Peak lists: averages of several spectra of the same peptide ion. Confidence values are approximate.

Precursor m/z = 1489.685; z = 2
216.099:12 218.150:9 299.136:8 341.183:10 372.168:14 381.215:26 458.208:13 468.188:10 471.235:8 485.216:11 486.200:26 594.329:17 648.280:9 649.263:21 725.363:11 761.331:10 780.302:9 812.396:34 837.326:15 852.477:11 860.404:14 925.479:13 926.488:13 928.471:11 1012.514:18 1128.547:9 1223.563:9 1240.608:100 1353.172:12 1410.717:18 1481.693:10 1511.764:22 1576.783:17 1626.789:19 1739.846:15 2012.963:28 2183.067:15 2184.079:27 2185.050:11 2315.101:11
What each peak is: [(218.150, "y2"), (381.215, "y3"), (594.329, "y5"), (725.363, "y6"), (812.396, "y7"), (925.479, "y8"), (1012.514, "y9"), (1240.608, "y11"), (1410.717, "y13"), (1511.764, "y14"), (1626.789, "y15"), (1739.846, "y16"), (2012.963, "y19"), (2183.067, "y21"), (486.200, "b4"), (649.263, "b5"), (1223.563, "y11-NH3"), (468.188, "b4-H2O"), (458.208, "a4"), (926.488, "y8 M+1"), (2184.079, "y21 M+1"), (2185.050, "y21 M+2")]
What it could be:
1. Q[-17.0265]STWYM[+15.9949]GLGTDIDTGLPMSLSMNVYAK: 0.99
Chemical formula: C131H200N30O43S3
Calculated mass: 2977.3548 Da
Share of listed intensity explained: 70%
From protein: Nucleoside-specific channel-forming protein Tsx (tsx, P0A927)
Protein positions: 142-168
Stretches of unproven order: Q1-W4, G7-L8, G9-D11, G15-L16, P17-M18, N23-V24, A26-K27

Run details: Organism(s): Escherichia coli. Fragmentation was done with HCD.